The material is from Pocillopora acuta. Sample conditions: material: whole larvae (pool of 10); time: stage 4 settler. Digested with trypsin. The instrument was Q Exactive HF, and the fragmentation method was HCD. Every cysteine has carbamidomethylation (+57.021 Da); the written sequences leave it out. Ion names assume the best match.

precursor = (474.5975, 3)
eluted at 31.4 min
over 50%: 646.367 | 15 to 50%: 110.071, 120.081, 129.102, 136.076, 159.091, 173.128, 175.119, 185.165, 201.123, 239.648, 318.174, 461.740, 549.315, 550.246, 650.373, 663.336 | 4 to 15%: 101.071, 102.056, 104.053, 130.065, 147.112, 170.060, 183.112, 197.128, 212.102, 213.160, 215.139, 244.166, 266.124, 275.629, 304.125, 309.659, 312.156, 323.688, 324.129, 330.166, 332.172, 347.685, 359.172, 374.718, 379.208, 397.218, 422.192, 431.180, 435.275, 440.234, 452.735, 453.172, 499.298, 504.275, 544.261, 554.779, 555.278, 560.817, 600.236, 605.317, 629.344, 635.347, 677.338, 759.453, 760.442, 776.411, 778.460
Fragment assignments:
| m/z | ion |
|---|---|
| 175.12 | y1 |
| 435.28 | y3 |
| 549.32 | y4 |
| 646.37 | y5 |
| 323.69 | y5^2+ |
| 759.45 | y6 |
| 422.19 | b3 |
| 550.25 | b4 |
| 275.63 | b4^2+ |
| 663.34 | b5 |
| 332.17 | b5^2+ |
| 776.41 | b6 |
| 629.34 | y5-NH3 |
| 560.82 | y9-NH3^2+ |
| 359.17 | internal PNF |
| 379.21 | internal HQL |
| 101.07 | immonium Q |
| 110.07 | immonium H |
| 120.08 | immonium F |
First choice: FHHQLLPNFLR - 99%
Modified residues: none; Chemical formula: C68H100N20O14; Theoretical neutral mass: 1420.7728 Da; Mass error: -1.5 ppm; Backbone bonds with an ion: 7 of 10; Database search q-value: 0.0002